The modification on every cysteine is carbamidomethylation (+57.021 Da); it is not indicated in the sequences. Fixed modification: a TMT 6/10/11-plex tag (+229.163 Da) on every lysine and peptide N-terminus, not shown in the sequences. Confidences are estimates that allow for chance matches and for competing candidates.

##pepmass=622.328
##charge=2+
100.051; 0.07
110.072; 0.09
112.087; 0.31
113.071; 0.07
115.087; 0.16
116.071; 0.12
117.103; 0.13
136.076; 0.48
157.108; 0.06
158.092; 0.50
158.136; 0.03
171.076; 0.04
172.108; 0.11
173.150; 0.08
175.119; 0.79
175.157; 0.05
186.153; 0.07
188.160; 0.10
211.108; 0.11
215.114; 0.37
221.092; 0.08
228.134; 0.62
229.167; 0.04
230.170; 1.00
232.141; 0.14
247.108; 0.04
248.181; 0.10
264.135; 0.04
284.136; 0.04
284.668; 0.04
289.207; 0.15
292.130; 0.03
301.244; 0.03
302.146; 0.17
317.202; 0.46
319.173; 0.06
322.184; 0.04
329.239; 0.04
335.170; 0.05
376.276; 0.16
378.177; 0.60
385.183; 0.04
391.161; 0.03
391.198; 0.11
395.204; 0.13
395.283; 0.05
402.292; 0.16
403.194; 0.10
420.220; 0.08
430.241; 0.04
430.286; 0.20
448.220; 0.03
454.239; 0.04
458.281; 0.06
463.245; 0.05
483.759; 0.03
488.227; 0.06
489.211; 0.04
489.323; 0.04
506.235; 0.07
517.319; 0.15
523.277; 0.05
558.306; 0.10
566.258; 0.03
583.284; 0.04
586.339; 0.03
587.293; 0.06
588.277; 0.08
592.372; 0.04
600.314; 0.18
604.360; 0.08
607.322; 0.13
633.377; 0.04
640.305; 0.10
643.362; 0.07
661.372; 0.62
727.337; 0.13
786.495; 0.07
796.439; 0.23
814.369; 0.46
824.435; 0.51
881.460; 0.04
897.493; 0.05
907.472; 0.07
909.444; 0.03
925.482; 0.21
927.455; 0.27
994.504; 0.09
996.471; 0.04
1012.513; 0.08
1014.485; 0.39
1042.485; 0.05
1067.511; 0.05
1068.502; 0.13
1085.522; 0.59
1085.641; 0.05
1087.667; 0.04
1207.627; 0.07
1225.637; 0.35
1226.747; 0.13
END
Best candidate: SISSGYTSGR (near certain, 99%)
Formula: C49[13C]4H87N14[15N]O19
Cleavages seen: 9 of 9
Protein: Staphylococcal secretory antigen ssaA2 (ssaA2, Q99RX4)
Residues: 154-163
Precursor neutral mass: 1242.641 Da
Stretches of unproven order: none
Identified fragments: whole tag at 230.170, y(1) at 175.119, b(5) at 661.372, b(6) at 824.435, y(1)-17 at 158.092, imm(Y) at 136.076, y(8) at 814.369, b(1) at 317.202, y(2)-17 at 215.114, imm(R-17) at 112.087, y(9) at 927.455, a(6) at 796.439, b(7) at 925.482, b(2) at 430.286, y(3)-17 at 302.146, a(2) at 402.292, b(3) at 517.319, a(1) at 289.207, y(2) at 232.141, y(7) at 727.337, y(6) at 640.305, y(4)-17 at 403.194, b(8)-18 at 994.504, internal-GY at 221.092, b(8) at 1012.513, y(4) at 420.220, b(7)-18 at 907.472, b(5)-18 at 643.362, y(3) at 319.173, y(1)-18 at 157.108, a(7) at 897.493, a(3) at 489.323, y(5) at 583.284, a(5) at 633.377, b(4)-18 at 586.339, y(9)-18 at 909.444, y(5)-17 at 566.258

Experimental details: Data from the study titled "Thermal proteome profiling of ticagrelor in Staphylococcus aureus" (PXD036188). The sample was prepared from Staphylococcus aureus. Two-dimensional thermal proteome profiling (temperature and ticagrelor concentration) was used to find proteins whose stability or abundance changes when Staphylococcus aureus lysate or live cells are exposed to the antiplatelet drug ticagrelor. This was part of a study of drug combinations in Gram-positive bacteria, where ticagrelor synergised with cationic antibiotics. Recorded for this sample: tmt mix: ticagrelor doses and temperatures (2D thermal proteome profiling). Proteins were digested with trypsin. The measurements were made on Q Exactive.